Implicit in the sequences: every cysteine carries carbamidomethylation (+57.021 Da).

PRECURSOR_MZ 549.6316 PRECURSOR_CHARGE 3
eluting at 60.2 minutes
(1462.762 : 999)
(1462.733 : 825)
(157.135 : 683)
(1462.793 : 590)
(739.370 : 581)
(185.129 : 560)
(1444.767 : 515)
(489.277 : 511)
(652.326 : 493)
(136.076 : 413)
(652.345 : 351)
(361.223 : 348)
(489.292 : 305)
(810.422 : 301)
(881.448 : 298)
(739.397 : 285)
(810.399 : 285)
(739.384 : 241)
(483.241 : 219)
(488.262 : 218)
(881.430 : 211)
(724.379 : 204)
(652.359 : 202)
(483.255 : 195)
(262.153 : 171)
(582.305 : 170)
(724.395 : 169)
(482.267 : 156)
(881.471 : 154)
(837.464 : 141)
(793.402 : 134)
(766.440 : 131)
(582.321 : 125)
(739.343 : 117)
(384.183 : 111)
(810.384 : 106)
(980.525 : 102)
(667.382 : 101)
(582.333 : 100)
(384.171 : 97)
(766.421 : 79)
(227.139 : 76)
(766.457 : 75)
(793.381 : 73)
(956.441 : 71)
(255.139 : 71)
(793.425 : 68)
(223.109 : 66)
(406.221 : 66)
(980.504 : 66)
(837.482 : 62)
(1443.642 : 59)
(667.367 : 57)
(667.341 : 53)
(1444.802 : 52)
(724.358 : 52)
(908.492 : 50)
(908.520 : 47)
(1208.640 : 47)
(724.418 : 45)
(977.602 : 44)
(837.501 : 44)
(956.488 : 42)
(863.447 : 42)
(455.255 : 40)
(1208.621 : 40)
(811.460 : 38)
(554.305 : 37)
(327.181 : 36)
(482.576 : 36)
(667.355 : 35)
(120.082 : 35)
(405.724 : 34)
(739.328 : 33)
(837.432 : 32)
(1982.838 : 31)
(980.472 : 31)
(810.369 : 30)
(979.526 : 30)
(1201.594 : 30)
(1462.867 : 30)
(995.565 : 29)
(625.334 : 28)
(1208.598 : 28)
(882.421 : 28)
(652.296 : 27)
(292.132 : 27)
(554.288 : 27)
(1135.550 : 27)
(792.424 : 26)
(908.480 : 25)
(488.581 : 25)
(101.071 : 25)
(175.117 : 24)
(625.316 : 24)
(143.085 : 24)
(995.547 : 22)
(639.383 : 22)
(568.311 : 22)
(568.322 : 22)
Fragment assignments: {"y1 +R": 175.117, "y2 +S": 262.153, "y3 +V": 361.223, "y4 +Q": 489.277, "y5 +Y": 652.345, "y6 +S": 739.370, "y7 +A": 810.399, "y8 +A": 881.448, "y9 +V": 980.525, "y11 +EV": 1208.621, "b6": 667.367, "b7 +V": 766.440, "b8 +A": 837.464, "b9 +A": 908.520, "b10 +S": 995.547, "y7-NH3": 793.381, "y8-H2O": 863.447, "int. PEEVVA": 625.316, "imm Q": 101.071, "imm Y": 136.076}
Putative peptide: [Dimethyl]-ALPEEVVAASYQVSR, fairly high
Mods: dimethylation on the N-terminus
Molecular formula: C73H119N19O24
Calculated mass: 1645.8675 Da
Precursor error: +3.3 ppm
Intensity explained: 26%
Cleavages seen: 10 of 14
Precursor neutral mass: 1645.873 Da
Order taken from the database: A1-E4, E5-V6

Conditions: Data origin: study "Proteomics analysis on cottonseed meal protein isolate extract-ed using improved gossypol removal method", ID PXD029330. This sample is of Gossypium hirsutum origin. The study developed an alkaline extraction with an acidified ethanol gossypol-removal step to make a cottonseed meal protein isolate fit for human food. Label-free shotgun proteomics compared the isolate before and after gossypol removal, with three biological replicates each. Digestibility fractions from an in vitro pepsin and trypsin/chymotrypsin assay were also profiled. Sample details: material: cottonseed meal protein isolate; treatment: gossypol removal (phosphoric acid in ethanol). Proteins were proteolysed with trypsin. The mass spectrometer used for acquisition was TripleTOF 6600.